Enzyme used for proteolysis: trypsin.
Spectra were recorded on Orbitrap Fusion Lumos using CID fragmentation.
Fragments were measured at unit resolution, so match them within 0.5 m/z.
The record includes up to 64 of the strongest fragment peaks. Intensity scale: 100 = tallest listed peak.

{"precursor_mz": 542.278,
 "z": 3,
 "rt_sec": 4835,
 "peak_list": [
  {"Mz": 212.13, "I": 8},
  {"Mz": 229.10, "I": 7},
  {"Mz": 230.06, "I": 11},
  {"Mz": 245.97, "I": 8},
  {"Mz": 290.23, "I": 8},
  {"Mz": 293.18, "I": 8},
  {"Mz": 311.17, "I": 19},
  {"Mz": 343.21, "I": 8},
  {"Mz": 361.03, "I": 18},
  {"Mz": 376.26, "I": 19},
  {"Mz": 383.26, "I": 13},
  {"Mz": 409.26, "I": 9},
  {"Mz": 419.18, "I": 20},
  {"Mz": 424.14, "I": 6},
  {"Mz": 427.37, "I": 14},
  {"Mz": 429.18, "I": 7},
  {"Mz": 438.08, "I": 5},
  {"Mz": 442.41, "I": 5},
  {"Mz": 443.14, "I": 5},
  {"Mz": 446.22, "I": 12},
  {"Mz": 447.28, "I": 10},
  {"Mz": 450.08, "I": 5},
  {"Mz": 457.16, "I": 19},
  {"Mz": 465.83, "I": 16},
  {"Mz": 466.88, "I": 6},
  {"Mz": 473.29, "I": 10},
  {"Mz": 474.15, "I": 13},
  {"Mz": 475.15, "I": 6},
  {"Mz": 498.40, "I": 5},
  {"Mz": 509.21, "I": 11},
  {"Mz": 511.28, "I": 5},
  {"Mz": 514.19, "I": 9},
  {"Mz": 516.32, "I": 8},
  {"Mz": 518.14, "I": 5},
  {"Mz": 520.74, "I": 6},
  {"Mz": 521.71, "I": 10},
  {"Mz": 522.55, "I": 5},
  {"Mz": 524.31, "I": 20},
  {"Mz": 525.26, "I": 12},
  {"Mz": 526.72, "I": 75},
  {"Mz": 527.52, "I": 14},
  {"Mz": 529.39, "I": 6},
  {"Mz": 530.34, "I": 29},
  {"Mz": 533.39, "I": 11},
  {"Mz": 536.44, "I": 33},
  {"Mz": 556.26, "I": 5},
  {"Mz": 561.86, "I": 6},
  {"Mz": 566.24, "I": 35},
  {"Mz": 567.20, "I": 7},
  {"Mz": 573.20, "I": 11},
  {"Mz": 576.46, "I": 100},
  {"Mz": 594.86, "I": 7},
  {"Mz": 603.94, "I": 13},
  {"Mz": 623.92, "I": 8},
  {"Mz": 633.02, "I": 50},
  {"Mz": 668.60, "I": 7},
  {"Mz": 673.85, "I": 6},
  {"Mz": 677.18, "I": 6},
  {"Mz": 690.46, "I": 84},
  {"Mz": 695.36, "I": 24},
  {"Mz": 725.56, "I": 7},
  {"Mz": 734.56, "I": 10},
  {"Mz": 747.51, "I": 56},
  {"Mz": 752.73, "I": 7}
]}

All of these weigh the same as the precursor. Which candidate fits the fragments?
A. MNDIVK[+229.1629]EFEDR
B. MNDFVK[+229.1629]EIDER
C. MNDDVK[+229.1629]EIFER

Choice A (MNDIVK[+229.1629]EFEDR). b and y ions that find a matching peak: 18 for A, 8 for B and 7 for C.

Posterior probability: 0.99
Peaks accounted for: {"290.23": "y2+", "361.03": "b3+", "419.18": "y3+", "446.22": "a4+", "465.83": "b6++", "474.15": "b4+", "526.72": "y6++", "530.34": "b7++", "536.44": "prec-H2O+++", "556.26": "b5-NH3+", "566.24": "y4+", "567.20": "y4+ 13C", "573.20": "b5+", "576.46": "y7++", "603.94": "b8++", "633.02": "y8++", "690.46": "y9++", "695.36": "y5+", "747.51": "y10++"}